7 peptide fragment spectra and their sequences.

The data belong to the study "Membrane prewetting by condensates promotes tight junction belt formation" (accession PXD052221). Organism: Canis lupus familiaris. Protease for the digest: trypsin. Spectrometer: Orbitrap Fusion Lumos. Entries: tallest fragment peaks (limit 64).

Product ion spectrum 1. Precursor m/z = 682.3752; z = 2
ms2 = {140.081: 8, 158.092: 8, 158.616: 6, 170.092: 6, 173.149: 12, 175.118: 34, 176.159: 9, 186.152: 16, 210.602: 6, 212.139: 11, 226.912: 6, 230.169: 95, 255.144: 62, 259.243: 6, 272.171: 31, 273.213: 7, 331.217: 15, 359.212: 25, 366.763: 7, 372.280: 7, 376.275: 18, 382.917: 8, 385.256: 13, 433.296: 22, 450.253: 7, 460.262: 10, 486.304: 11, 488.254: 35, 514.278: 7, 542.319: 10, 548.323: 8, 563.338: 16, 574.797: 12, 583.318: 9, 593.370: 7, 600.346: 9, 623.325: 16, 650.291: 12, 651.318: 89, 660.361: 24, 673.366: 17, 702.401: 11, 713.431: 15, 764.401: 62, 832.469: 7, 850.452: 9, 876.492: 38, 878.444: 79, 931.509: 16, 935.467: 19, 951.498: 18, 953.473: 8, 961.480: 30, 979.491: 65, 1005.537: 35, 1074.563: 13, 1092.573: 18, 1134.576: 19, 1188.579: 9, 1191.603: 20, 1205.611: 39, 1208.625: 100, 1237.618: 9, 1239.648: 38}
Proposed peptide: [+229.1629]-EEYINTLPR
Confidence: almost certain
Modifications: a TMT 6/10/11-plex tag on the N-terminus; Calculated monoisotopic mass: 1362.7346 Da; Precursor error: +0.9 ppm; Matched intensity: 61%; Cleavages seen: 8 of 8; Precursor neutral mass: 1362.736 Da; Order not fixed by the main ion series: none
Ion assignments:
y1-NH3 158.092
y1 175.118
tag ion 230.169
y2-NH3 255.144
y2 272.171
a1 331.217
b1 359.212
y3 385.256
a2 460.262
y4 486.304
b2 488.254
y5-NH3 583.318
y5 600.346
a3 623.325
b3 651.318
prec-H2O++ 673.366
y6 713.431
b4 764.401
a5 850.452
y7 876.492
b5 878.444
a6 951.498
b6-H2O 961.480
b6 979.491
y8 1005.537
b7-H2O 1074.563
b7 1092.573

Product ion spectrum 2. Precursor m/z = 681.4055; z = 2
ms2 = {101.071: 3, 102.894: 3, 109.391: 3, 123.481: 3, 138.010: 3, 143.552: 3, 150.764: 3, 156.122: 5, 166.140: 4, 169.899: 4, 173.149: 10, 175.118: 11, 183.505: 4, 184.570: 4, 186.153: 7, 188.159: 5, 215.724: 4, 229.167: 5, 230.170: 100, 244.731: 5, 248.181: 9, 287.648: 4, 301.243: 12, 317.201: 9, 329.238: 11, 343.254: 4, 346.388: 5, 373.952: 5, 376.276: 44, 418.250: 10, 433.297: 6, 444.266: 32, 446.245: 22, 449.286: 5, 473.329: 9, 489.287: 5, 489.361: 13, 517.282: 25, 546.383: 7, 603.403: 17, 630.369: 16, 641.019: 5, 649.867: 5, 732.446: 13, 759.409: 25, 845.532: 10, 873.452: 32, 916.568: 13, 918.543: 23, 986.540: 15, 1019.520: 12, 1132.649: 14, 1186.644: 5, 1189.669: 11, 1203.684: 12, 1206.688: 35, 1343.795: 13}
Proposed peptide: [+229.1629]-SEALENIK[+229.1629]
Confidence: almost certain
Modifications: a TMT 6/10/11-plex tag on the N-terminus and a TMT 6/10/11-plex tag on K8; Calculated monoisotopic mass: 1360.7968 Da; Precursor error: -0.2 ppm; Matched intensity: 52%; Cleavages seen: 7 of 7; Precursor neutral mass: 1360.796 Da; Order not fixed by the main ion series: none
Ion assignments:
tag ion 230.170
b1 317.201
y1 376.276
a2 418.250
b2 446.245
a3 489.287
y2 489.361
b3 517.282
y3 603.403
b4 630.369
y4 732.446
b5 759.409
y5 845.532
b6 873.452
y6 916.568
b7 986.540

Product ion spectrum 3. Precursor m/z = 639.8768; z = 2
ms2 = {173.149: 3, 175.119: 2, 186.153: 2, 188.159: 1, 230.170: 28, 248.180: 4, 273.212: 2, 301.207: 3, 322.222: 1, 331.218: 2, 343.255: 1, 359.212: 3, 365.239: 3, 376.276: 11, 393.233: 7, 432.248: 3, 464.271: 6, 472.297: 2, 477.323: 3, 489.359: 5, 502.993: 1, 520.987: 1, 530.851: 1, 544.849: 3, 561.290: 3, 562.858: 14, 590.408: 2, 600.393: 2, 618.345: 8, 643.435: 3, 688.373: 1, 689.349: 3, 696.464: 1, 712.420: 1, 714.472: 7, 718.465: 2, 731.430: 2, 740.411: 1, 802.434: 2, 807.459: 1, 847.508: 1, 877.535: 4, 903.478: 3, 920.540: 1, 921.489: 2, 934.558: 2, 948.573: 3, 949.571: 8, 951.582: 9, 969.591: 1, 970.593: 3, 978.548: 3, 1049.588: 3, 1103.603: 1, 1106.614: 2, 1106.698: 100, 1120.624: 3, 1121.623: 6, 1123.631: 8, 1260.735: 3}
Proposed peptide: [+229.1629]-AMEQLTK[+229.1629]
Confidence: highly likely
Modifications: a TMT 6/10/11-plex tag on the N-terminus and a TMT 6/10/11-plex tag on K7; Calculated monoisotopic mass: 1277.7419 Da; Precursor error: -2.2 ppm; Matched intensity: 21%; Cleavages seen: 6 of 6; Precursor neutral mass: 1277.739 Da; Order not fixed by the main ion series: none
Ion assignments:
tag ion 230.170
a1 273.212
b1 301.207
y1 376.276
b2 432.248
y2 477.323
b3 561.290
y3 590.408
b4 689.349
y4 718.465
b5 802.434
y5 847.508
b6 903.478
y6 978.548

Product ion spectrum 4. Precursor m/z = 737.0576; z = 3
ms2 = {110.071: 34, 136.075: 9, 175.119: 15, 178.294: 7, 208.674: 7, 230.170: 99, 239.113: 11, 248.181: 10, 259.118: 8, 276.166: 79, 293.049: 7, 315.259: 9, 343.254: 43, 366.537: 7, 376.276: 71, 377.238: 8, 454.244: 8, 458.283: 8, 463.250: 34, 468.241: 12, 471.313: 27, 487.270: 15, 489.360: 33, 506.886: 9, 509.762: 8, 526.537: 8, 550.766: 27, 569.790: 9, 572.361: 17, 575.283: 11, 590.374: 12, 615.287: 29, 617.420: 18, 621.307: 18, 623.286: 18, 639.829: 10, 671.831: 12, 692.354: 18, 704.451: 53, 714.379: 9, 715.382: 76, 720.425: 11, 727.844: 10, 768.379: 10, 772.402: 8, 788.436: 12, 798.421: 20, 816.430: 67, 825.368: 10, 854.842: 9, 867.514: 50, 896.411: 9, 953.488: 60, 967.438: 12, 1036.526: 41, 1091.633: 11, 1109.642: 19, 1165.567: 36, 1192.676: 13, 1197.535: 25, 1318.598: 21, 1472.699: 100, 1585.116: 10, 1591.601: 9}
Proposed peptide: [+229.1629]-EQLDTHM[+15.9949]ELYSQLK[+229.1629]
Confidence: almost certain
Modifications: a TMT 6/10/11-plex tag on the N-terminus, oxidation on M7 and a TMT 6/10/11-plex tag on K14; Calculated monoisotopic mass: 2208.1502 Da; Precursor error: +0.3 ppm; Matched intensity: 56%; Cleavages seen: 11 of 13; Precursor neutral mass: 2208.151 Da; Order not fixed by the main ion series: E1-Q2, L3-D4
Ion assignments:
Imm-H 110.071
Imm-Y 136.075
tag ion 230.170
internal TH 239.113
y1 376.276
b6-H2O++ 468.241
b2 487.270
y2 489.360
b7++ 550.766
a3 572.361
b8++ 615.287
y3 617.420
b9++ 671.831
y4 704.451
b4 715.382
a5 788.436
b5-H2O 798.421
b5 816.430
y5 867.514
b6 953.488
b7-CH4SO 1036.526
y7-H2O 1091.633
y7 1109.642
b8-CH4SO 1165.567
y8-CH4SO 1192.676

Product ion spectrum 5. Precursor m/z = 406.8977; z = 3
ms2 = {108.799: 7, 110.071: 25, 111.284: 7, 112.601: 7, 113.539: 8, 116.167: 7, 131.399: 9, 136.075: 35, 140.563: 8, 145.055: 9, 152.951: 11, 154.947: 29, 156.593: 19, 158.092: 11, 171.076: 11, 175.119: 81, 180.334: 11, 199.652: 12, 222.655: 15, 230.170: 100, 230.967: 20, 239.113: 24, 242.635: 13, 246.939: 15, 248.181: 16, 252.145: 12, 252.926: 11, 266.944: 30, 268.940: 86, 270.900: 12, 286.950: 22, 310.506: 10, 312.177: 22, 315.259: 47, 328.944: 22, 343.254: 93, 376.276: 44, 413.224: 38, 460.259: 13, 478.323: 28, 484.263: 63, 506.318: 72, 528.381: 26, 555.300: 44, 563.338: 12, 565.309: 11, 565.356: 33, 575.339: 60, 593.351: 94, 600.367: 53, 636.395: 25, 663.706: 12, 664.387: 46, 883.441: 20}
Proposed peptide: [+229.1629]-LYSAAATHR
Confidence: almost certain
Modifications: a TMT 6/10/11-plex tag on the N-terminus; Calculated monoisotopic mass: 1217.6720 Da; Precursor error: -0.6 ppm; Matched intensity: 62%; Cleavages seen: 8 of 8; Precursor neutral mass: 1217.671 Da; Order not fixed by the main ion series: none
Ion assignments:
Imm-H 110.071
Imm-Y 136.075
y2++ 156.593
y1-NH3 158.092
y1 175.119
tag ion 230.170
internal TH 239.113
y4++ 242.635
y2 312.177
a1 315.259
b1 343.254
y3 413.224
a2 478.323
y4 484.263
b2 506.318
y5 555.300
a3 565.356
b3-H2O 575.339
b3 593.351
a4 636.395
b4 664.387

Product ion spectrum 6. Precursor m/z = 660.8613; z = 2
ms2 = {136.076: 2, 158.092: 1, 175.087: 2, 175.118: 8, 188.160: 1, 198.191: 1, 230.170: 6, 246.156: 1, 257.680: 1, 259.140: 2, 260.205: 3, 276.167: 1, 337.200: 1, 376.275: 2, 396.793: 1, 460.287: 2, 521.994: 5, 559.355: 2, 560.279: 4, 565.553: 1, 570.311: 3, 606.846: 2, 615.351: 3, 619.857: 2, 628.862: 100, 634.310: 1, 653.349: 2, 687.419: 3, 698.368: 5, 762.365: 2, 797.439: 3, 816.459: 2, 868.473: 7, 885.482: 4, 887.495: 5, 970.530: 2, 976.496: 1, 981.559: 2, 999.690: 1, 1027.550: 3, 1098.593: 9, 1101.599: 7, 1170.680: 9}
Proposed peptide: [+229.1629]-GM[+15.9949]AEQVAITR
Confidence: highly likely
Modifications: a TMT 6/10/11-plex tag on the N-terminus and oxidation on M2; Calculated monoisotopic mass: 1319.7070 Da; Precursor error: +0.8 ppm; Matched intensity: 70%; Cleavages seen: 7 of 9; Precursor neutral mass: 1319.708 Da; Order not fixed by the main ion series: G1-M2, A7-I8
Ion assignments:
y1-NH3 158.092
y1 175.118
tag ion 230.170
y2-NH3 259.140
y2 276.167
y4 460.287
y5 559.355
b4-CH4SO 570.311
prec-CH4SO++ 628.862
b4 634.310
y6 687.419
b5-CH4SO 698.368
b5 762.365
b6-CH4SO 797.439
y7 816.459
b7-CH4SO 868.473
y8 887.495
y9-CH4SO 970.530
b8-CH4SO 981.559
b8-H2O 1027.550

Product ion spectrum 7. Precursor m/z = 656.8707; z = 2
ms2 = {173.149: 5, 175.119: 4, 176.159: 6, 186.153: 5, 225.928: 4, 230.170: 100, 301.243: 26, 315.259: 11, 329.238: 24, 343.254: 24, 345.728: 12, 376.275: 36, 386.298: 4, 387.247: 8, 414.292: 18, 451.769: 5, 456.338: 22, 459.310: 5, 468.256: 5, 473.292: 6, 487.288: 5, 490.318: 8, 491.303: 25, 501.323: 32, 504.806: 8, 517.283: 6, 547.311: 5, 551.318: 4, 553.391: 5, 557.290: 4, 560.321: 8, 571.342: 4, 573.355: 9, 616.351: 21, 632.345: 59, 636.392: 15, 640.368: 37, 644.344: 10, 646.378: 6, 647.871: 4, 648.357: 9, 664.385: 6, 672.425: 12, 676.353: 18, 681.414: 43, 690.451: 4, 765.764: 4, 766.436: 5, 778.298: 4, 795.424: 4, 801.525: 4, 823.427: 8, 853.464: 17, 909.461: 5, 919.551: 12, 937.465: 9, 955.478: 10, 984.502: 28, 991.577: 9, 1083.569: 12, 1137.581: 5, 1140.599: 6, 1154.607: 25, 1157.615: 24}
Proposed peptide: [+229.1629]-VMSEFNK[+229.1629]
Confidence: almost certain
Modifications: a TMT 6/10/11-plex tag on the N-terminus and a TMT 6/10/11-plex tag on K7; Calculated monoisotopic mass: 1311.7263 Da; Precursor error: +0.5 ppm; Matched intensity: 35%; Cleavages seen: 6 of 6; Precursor neutral mass: 1311.727 Da; Order not fixed by the main ion series: none
Ion assignments:
tag ion 230.170
a1 301.243
b1 329.238
y1 376.275
y2-NH3 473.292
y2 490.318
b3 547.311
prec-H2O++ 647.871
prec-NH3++ 648.357
b4 676.353
y4 766.436
a5 795.424
b5 823.427
y5 853.464
b6 937.465
y6 984.502